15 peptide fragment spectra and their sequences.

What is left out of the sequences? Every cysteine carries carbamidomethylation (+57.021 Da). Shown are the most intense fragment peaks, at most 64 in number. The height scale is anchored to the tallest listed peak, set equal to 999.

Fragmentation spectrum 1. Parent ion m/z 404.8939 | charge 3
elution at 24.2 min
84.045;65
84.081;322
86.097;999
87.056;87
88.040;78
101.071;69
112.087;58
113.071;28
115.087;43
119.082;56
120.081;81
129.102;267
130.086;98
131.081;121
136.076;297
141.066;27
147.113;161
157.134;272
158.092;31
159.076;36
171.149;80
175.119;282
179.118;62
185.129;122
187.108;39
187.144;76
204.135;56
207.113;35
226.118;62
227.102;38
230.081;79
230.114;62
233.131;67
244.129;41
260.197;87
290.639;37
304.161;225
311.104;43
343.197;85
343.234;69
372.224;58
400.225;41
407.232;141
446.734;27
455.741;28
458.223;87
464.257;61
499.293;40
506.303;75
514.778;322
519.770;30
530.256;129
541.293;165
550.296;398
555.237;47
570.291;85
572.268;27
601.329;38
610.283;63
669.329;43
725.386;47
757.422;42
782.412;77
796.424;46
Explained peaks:
- 175.12: y1+ +R
- 304.16: y2+ +E
- 530.26: y4+ +PE
- 400.23: y6++ +LR
- 464.26: y7++ +Q
- 514.78: y8++ +T
- 550.30: y9++ +A
- 185.13: b2+ +LA
- 158.09: y1-NH3+
- 669.33: y5-NH3+
- 782.41: y6-NH3+
- 455.74: y7-NH3++
- 541.29: y9-H2O++
- 157.13: a2+
- 227.10: int. PE
- 230.11: int. TQ
- 343.20: int. TQL
- 84.05: immonium E-H2O
- 86.10: immonium L/I
- 101.07: immonium Q
- 112.09: immonium R-NH3
Proposed peptides:
* LATQLRPEER (99%)
PTMs: none; Molecular formula: C51H89N17O17

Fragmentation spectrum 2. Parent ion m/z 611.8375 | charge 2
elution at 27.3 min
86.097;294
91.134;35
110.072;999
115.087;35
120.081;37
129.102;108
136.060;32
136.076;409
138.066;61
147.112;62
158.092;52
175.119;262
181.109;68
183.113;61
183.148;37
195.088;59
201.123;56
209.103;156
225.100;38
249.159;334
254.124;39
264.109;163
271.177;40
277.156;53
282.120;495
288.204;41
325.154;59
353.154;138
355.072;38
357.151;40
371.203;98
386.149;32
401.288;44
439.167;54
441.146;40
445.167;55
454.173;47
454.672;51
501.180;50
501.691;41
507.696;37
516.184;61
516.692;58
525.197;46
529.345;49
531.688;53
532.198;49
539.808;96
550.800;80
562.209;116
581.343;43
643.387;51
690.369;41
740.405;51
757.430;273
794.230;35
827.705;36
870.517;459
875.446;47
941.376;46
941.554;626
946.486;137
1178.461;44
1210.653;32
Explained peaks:
- 175.12: y1+ +R
- 288.20: y2+ +L
- 401.29: y3+ +L
- 529.35: y4+ +Q
- 643.39: y5+ +N
- 757.43: y6+ +N
- 870.52: y7+ +L
- 941.55: y8+ +A
- 539.81: y9++ +H
- 282.12: b3+ +SGH
- 353.15: b4+ +A
- 158.09: y1-NH3+
- 271.18: y2-NH3+
- 740.41: y6-NH3+
- 264.11: b3-H2O+
- 254.12: a3+
- 181.11: int. HA-CO
- 195.09: int. GH
- 209.10: int. HA
- 357.15: int. NNQ
- 86.10: immonium L/I
- 110.07: immonium H
Proposed peptides:
* SGHALNNQLLR (99%)
PTMs: none; Molecular formula: C51H87N19O16

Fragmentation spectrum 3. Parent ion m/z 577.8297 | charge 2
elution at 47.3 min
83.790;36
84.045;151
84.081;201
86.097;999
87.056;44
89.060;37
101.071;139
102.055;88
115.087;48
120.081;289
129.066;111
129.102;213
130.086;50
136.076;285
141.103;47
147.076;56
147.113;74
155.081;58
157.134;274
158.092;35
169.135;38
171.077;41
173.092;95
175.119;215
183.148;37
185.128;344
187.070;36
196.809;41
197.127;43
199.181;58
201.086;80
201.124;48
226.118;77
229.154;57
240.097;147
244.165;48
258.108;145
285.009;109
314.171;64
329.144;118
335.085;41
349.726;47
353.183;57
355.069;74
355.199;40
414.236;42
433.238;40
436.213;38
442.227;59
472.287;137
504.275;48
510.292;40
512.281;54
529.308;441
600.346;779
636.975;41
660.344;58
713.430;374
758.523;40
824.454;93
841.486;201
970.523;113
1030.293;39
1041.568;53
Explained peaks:
- 175.12: y1+ +R
- 472.29: y4+ +PLS
- 529.31: y5+ +G
- 600.35: y6+ +A
- 713.43: y7+ +L
- 841.49: y8+ +Q
- 970.52: y9+ +E
- 1041.57: y10+ +A
- 185.13: b2+ +LA
- 314.17: b3+ +E
- 442.23: b4+ +Q
- 158.09: y1-NH3+
- 512.28: y5-NH3+
- 824.45: y8-NH3+
- 157.13: a2+
- 414.24: a4+
- 129.07: int. AG
- 155.08: int. GP
- 173.09: int. AE-CO
- 201.09: int. AE
- 201.12: int. LS
- 226.12: int. AGP
- 240.10: int. EQ-H2O
- 258.11: int. EQ
- 329.14: int. AEQ
- 355.20: int. GPLS
- 84.05: immonium E-H2O
- 86.10: immonium L/I
- 101.07: immonium Q
- 102.06: immonium E
Proposed peptides:
* LAEQLAGPLSR (99%)
PTMs: none; Molecular formula: C50H87N15O16

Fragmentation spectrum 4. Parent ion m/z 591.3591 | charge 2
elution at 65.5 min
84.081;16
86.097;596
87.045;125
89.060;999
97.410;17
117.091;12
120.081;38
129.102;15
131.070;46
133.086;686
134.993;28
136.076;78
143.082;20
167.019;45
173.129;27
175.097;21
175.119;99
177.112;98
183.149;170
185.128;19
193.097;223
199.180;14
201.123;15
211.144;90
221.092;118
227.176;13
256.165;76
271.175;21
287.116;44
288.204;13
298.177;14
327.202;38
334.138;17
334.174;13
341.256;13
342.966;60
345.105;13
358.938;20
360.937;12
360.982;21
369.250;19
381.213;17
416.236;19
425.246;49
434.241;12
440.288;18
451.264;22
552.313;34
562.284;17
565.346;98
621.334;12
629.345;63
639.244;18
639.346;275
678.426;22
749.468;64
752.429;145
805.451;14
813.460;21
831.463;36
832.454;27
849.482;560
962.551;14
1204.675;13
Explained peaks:
- 175.12: y1+ +R
- 629.35: y5+
- 813.46: y7+ +AL
- 143.08: b2+ +AA
- 256.17: b3+ +L
- 369.25: b4+ +I
- 440.29: b5+ +A
- 565.35: y5-CH4SO+
- 678.43: y6-CH4SO+
- 749.47: y7-CH4SO+
- 341.26: a4+
- 86.10: immonium L/I
Proposed peptides:
* AALIALPPLM(+15.99)R (90%)
PTMs: oxidation on M10; Molecular formula: C54H96N14O13S

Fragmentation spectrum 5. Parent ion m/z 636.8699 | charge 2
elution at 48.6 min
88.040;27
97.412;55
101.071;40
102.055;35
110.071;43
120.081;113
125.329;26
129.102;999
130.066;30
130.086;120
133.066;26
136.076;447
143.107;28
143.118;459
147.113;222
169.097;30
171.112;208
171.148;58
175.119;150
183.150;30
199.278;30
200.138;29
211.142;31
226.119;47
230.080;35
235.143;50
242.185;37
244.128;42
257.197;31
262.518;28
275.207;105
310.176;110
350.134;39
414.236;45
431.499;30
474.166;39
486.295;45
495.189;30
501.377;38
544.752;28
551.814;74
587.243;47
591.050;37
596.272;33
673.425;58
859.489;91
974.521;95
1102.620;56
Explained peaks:
- 147.11: y1+ +K
- 275.21: y2+ +K
- 501.38: y4+ +LI
- 673.43: y6+ +GD
- 859.49: y7+ +W
- 974.52: y8+ +D
- 1102.62: y9+ +K
- 551.81: y9++
- 171.11: b2+ +GI
- 414.24: b4+ +KD
- 129.10: y1-H2O+
- 130.09: y1-NH3+
- 257.20: y2-H2O+
- 143.12: a2+
- 88.04: immonium D
Proposed peptides:
* GIKDWGDLIKK (99%)
PTMs: none; Molecular formula: C59H97N15O16

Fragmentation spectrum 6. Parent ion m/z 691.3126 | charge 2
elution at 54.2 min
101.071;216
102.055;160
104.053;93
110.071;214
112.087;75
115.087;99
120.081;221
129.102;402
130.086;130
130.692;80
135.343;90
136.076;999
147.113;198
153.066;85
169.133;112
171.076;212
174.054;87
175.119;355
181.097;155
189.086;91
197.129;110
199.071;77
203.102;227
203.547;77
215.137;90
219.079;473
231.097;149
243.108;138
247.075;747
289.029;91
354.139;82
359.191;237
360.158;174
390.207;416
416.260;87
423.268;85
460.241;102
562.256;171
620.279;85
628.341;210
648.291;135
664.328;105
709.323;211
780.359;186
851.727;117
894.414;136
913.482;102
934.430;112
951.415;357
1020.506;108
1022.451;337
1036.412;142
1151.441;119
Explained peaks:
- 175.12: y1+ +R
- 390.21: y4+ +AGS
- 562.26: y6+ +GD
- 709.32: y7+ +F
- 780.36: y8+ +A
- 894.41: y9+ +N
- 951.42: y10+ +G
- 1022.45: y11+ +A
- 247.08: b2+ +DM
- 360.16: b3+ +L
- 219.08: a2+
- 243.11: int. AGN
- 104.05: immonium M
- 112.09: immonium R-NH3
- 120.08: immonium F
Proposed peptides:
* DMLAGNAFGDAGSR (99%)
PTMs: none; Molecular formula: C56H88N18O21S

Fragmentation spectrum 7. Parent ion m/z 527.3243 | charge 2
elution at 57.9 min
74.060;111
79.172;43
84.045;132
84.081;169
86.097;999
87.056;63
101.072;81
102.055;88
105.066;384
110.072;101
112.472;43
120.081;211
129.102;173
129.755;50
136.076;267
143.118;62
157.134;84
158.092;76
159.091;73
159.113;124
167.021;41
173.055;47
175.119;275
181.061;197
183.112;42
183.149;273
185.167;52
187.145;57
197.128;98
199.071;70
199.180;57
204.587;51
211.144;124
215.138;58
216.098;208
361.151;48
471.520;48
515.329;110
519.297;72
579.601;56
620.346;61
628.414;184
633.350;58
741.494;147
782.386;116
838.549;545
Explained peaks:
- 175.12: y1+ +R
- 515.33: y4+ +LNL
- 628.41: y5+ +L
- 741.49: y6+ +L
- 838.55: y7+ +P
- 216.10: b2+ +SQ
- 158.09: y1-NH3+
- 199.07: b2-NH3+
- 183.15: int. PL-CO
- 211.14: int. PL
- 84.05: immonium Q-NH3
- 86.10: immonium L/I
- 87.06: immonium N
- 101.07: immonium Q
Proposed peptides:
* SQPLLLNLR (99%)
PTMs: none; Molecular formula: C47H84N14O13

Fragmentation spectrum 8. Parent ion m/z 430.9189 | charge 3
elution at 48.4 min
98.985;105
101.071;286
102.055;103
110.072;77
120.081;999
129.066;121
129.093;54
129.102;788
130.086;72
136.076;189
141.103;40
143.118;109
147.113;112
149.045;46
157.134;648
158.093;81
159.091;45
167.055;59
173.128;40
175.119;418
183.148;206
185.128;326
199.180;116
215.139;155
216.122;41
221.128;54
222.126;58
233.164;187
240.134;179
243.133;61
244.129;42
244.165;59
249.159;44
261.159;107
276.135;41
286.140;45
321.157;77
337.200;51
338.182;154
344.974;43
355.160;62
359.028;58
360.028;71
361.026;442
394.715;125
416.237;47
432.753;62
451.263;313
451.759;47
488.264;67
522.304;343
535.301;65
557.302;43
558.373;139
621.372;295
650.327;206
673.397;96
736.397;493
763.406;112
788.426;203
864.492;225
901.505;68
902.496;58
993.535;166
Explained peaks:
- 175.12: y1+ +R
- 338.18: y2+ +Y
- 451.26: y3+ +L
- 522.30: y4+ +A
- 621.37: y5+ +V
- 736.40: y6+ +D
- 864.49: y7+ +K
- 432.75: y7++
- 993.54: y8+ +E
- 185.13: b2+ +LA
- 158.09: y1-NH3+
- 321.16: y2-NH3+
- 488.26: y8-H2O++
- 157.13: a2+
- 286.14: int. DVA
- 102.06: immonium E
- 136.08: immonium Y
Proposed peptides:
* LALEKDVALYR (99%)
PTMs: none; Molecular formula: C59H99N15O17

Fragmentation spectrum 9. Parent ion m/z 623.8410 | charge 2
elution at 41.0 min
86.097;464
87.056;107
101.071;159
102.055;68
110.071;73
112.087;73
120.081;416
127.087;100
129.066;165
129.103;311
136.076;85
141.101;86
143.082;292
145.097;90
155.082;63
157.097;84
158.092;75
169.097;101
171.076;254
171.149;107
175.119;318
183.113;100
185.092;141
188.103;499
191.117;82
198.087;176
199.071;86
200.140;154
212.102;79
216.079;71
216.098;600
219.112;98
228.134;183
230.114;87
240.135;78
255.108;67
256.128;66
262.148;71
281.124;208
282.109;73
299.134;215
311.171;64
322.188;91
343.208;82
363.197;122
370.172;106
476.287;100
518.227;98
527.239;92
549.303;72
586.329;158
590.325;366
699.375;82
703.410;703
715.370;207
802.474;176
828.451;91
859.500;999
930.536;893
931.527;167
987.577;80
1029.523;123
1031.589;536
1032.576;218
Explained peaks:
- 175.12: y1+ +R
- 363.20: y3+ +ST
- 476.29: y4+ +I
- 590.33: y5+ +N
- 703.41: y6+ +I
- 802.47: y7+ +V
- 859.50: y8+ +G
- 930.54: y9+ +A
- 1031.59: y10+ +T
- 216.10: b2+ +NT
- 158.09: y1-NH3+
- 198.09: b2-H2O+
- 199.07: b2-NH3+
- 299.13: b3-H2O+
- 370.17: b4-H2O+
- 87.06: a1+
- 188.10: a2+
- 101.07: int. AG-CO
- 129.07: int. AG
- 129.10: int. GV-CO
- 157.10: int. GV
- 200.14: int. IN-CO
- 212.10: int. TAG-H2O
- 228.13: int. IN
- 230.11: int. TAG
- 86.10: immonium L/I
- 112.09: immonium R-NH3
Proposed peptides:
* NTTAGVINISTR (99%)
PTMs: none; Molecular formula: C51H91N17O19

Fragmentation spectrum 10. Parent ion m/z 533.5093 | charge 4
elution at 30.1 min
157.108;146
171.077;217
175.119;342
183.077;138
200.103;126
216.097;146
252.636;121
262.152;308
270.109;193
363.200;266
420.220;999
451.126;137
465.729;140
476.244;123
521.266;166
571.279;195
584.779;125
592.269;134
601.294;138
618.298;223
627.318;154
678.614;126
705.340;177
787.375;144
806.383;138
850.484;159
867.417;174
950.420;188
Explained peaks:
- 175.12: y1+ +R
- 262.15: y2+ +S
- 363.20: y3+ +T
- 420.22: y4+ +G
- 521.27: y5+ +T
- 476.24: y13+++
- 216.10: b3+ +SGA
- 705.34: b7+
- 584.78: b11++
- 571.28: b16+++
- 157.11: y1-H2O+
- 465.73: b9-H2O++
Proposed peptides:
* SGAFRADKDGYITNNTGTSR (90%)
PTMs: none; Molecular formula: C88H139N29O33

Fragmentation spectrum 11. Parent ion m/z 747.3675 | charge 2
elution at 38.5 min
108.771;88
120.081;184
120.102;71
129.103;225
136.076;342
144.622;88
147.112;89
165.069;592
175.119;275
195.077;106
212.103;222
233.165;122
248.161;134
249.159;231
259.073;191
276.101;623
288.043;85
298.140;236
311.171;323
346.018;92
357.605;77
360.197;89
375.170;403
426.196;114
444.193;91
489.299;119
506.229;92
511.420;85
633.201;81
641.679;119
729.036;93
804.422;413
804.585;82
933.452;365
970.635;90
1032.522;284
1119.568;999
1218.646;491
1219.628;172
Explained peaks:
- 175.12: y1+ +R
- 804.42: y7+
- 933.45: y8+ +E
- 1032.52: y9+ +V
- 1119.57: y10+ +S
- 1218.65: y11+ +V
- 276.10: b2+ +M(+15.99)Q
- 375.17: b3+ +V
- 212.10: b2-CH4SO+
- 259.07: b2-NH3+
- 311.17: b3-CH4SO+
- 444.19: b4-H2O+
Proposed peptides:
* M(+15.99)QVSVENTTALER (99%)
PTMs: oxidation on M1; Molecular formula: C60H104N18O24S

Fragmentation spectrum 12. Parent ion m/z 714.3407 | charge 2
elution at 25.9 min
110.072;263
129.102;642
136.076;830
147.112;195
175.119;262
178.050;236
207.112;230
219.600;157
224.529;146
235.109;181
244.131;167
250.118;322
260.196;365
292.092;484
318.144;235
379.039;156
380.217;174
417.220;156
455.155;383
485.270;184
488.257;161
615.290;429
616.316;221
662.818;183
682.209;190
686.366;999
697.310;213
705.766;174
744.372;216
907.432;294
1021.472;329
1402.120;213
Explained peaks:
- 175.12: y1+ +R
- 417.22: y4+ +GGQ
- 488.26: y5+ +A
- 616.32: y6+ +Q
- 744.37: y7+ +Q
- 907.43: y8+ +Y
- 1021.47: y9+ +N
- 235.11: b2+ +AY
- 318.14: b3-H2O+
- 207.11: a2+
- 136.08: immonium Y
Proposed peptides:
* AYTANYQQAGGQR (90%)
PTMs: none; Molecular formula: C60H90N20O21

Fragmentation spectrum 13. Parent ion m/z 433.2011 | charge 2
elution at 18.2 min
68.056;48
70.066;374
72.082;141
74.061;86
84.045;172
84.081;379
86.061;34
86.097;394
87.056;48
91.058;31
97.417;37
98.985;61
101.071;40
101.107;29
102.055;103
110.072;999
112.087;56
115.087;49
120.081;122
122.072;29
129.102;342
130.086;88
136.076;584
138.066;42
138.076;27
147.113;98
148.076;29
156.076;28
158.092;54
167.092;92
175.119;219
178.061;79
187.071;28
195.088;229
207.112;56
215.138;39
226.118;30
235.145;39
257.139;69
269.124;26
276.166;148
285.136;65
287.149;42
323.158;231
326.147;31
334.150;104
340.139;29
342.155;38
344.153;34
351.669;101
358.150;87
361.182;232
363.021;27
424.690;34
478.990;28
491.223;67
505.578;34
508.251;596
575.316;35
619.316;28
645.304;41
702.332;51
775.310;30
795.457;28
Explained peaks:
- 175.12: y1+ +R
- 361.18: y3+ +GE
- 508.25: y4+ +F
- 645.30: y5+ +H
- 323.16: y5++
- 702.33: y6+ +G
- 351.67: y6++
- 358.15: b3+ +YGH
- 158.09: y1-NH3+
- 344.15: y3-NH3+
- 491.22: y4-NH3+
- 340.14: b3-H2O+
- 424.69: parent-NH3++
- 167.09: int. GH-CO
- 187.07: int. GE
- 195.09: int. GH
- 257.14: int. HF-CO
- 285.14: int. HF
- 342.16: int. GHF
- 84.05: immonium E-H2O
- 102.06: immonium E
- 110.07: immonium H
- 112.09: immonium R-NH3
- 120.08: immonium F
- 136.08: immonium Y
Proposed peptides:
* YGHFGER (85%)
PTMs: none; Molecular formula: C39H52N12O11

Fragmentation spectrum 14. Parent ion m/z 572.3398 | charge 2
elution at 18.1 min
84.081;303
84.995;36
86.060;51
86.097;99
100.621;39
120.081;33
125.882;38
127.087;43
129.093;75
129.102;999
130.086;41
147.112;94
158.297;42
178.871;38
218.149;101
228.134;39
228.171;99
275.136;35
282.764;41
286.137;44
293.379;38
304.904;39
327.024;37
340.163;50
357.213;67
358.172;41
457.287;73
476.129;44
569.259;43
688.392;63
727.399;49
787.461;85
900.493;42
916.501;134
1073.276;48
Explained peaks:
- 147.11: y1+ +K
- 218.15: y2+ +A
- 688.39: y6+
- 787.46: y7+ +V
- 916.50: y8+ +E
- 228.17: b2+ +VK
- 357.21: b3+ +E
- 129.10: y1-H2O+
- 130.09: y1-NH3+
- 340.16: int. QQT-H2O
- 358.17: int. QQT
- 84.08: immonium K-NH3
- 86.10: immonium L/I
Proposed peptides:
* VKEVQQTIAK (90%)
PTMs: none; Molecular formula: C50H90N14O16

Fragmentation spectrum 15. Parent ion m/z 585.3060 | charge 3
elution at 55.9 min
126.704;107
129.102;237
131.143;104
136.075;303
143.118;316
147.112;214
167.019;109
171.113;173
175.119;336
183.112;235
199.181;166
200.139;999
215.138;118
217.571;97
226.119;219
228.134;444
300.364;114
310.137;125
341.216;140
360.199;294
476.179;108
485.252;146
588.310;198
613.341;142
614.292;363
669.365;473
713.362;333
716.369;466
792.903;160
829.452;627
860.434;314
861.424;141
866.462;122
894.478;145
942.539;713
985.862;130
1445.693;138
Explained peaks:
- 175.12: y1+ +R
- 485.25: y3+ +YF
- 614.29: y4+ +E
- 713.36: y5+ +V
- 860.43: y6+ +F
- 171.11: b2+ +AV
- 669.37: b6+
- 894.48: b8+ +PQ
- 143.12: a2+
- 136.08: immonium Y
Proposed peptides:
* AVVRENPQFVEYFR (99%)
PTMs: none; Molecular formula: C81H120N22O22

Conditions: Digestion of the proteins employed trypsin. These are HCD spectra acquired on Q Exactive.